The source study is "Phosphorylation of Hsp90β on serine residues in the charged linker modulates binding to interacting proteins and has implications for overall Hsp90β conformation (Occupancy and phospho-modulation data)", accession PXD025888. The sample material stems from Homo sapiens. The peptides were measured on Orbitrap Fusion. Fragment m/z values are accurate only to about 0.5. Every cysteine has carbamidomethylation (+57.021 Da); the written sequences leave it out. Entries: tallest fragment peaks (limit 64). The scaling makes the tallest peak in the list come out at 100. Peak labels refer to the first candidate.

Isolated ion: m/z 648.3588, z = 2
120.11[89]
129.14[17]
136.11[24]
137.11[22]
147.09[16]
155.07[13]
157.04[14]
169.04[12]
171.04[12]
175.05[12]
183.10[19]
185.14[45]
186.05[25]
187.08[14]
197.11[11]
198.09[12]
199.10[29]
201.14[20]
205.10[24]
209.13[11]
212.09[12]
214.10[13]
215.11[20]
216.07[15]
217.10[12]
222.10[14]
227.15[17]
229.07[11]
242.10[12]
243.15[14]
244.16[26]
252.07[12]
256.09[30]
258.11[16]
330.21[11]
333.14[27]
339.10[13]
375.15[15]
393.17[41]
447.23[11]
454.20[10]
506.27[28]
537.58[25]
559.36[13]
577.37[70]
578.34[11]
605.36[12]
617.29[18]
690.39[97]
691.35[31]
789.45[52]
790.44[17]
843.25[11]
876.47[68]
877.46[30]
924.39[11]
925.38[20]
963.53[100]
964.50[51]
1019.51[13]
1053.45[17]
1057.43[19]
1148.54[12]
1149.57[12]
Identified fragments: 185.14: y1; 205.10: b2; 256.09: y2; 333.14: b3; 375.15: y3-18; 393.17: y3; 506.27: y4; 559.36: y5-18; 577.37: y5; 578.34: y5 13C; 690.39: y6; 691.35: y6 13C; 789.45: y7; 876.47: y8; 877.46: y8 13C; 963.53: y9; 964.50: y9 13C; 1148.54: y11
Candidates, best first:
1. FGQSSVLAIHAR[+10.0083] (firm)
Mods: a heavy SILAC label on R12 | Formula: C51[13C]6H92N14[15N]4O16 | Precursor mass error: +0.7 ppm | Backbone bonds with an ion: 11 of 11 | Observed mass: 1294.703 Da | Residues whose order the peaks leave open: none